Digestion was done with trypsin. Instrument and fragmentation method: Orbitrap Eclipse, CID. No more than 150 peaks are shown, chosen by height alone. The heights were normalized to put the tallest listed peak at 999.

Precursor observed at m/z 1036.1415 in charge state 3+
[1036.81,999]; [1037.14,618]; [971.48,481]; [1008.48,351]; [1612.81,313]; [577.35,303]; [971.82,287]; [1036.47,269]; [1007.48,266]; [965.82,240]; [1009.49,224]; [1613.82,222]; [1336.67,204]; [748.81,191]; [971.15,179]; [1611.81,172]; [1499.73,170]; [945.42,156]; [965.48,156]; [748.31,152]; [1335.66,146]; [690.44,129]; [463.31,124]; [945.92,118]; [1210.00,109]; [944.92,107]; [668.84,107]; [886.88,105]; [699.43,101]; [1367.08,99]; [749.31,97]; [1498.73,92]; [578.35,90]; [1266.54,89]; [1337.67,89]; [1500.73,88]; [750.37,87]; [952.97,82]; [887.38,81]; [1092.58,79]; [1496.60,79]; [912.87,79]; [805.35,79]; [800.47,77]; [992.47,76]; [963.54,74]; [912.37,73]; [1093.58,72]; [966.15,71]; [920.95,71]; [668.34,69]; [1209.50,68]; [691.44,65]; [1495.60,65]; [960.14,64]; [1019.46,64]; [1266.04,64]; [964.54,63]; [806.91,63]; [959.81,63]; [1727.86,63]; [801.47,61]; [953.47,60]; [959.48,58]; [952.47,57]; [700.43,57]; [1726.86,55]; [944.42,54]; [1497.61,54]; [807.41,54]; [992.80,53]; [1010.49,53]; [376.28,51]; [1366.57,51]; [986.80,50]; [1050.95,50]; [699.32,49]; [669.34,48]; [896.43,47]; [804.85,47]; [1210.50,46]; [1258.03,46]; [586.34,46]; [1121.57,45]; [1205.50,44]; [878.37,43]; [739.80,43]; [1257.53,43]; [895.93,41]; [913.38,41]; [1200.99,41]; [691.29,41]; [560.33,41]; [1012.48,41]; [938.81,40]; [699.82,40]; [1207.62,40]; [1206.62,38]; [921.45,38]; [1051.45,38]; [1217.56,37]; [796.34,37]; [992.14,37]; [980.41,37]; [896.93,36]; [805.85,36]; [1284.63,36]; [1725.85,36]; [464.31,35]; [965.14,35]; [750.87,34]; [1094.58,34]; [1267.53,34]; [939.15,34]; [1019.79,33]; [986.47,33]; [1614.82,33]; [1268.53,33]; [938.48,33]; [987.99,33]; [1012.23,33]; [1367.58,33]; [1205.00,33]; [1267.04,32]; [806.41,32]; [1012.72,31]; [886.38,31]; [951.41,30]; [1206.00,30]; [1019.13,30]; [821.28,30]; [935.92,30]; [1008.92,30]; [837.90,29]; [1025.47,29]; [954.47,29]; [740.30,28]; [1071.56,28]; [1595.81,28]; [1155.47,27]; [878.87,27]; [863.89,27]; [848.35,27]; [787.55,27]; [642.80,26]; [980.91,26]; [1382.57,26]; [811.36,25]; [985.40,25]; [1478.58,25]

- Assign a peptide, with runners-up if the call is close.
  1) [TMT6plex]-ENLLTYENEYINNS[Phospho]S[Phospho]NEINSK[TMT6plex] (99%)

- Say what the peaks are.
  b(11) iso1 1612.81
y(3) 577.35
b(11) iso2 1613.82
b(9) iso1 1336.67
y(10) 2+ iso1 748.81
b(11) 1611.81
y(10) 2+ 748.31
b(9) 1335.66
y(4) 690.44
y(2) 463.31
b(4) 699.43
y(10) 2+ iso2 749.31
b(10) 1498.73
y(3) iso1 578.35
b(9) iso2 1337.67
b(7) 1092.58
y(10) iso1 1496.60
y(11) 2+ iso1 805.35
b(5) 800.47
b(6) 963.54
b(7) iso1 1093.58
y(4) iso1 691.44
y(10) 1495.60
b(6) iso1 964.54
b(12) iso2 1727.86
b(5) iso1 801.47
b(4) iso1 700.43
b(12) iso1 1726.86
y(10) iso2 1497.61
y(1) 376.28
y(10)-H3PO4 2+ 699.32
y(11) 2+ 804.85
b(3) 586.34
y(10)-NH3 2+ 739.80
y(9) 2+ 691.29
y(3)-NH3 560.33
y(10)-H3PO4 2+ iso1 699.82
b(8) iso1 1207.62
b(8) 1206.62
y(11)-NH3 2+ 796.34
y(11) 2+ iso2 805.85
b(12) 1725.85
y(2) iso1 464.31
b(7) iso2 1094.58
b(11) iso3 1614.82
y(12) 2+ 886.38
y(10)-NH3 2+ iso1 740.30
y(10)-NH3 1478.58

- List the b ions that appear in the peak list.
  b3, b4, b5, b6, b7, b8, b9, b10, b11 and b12.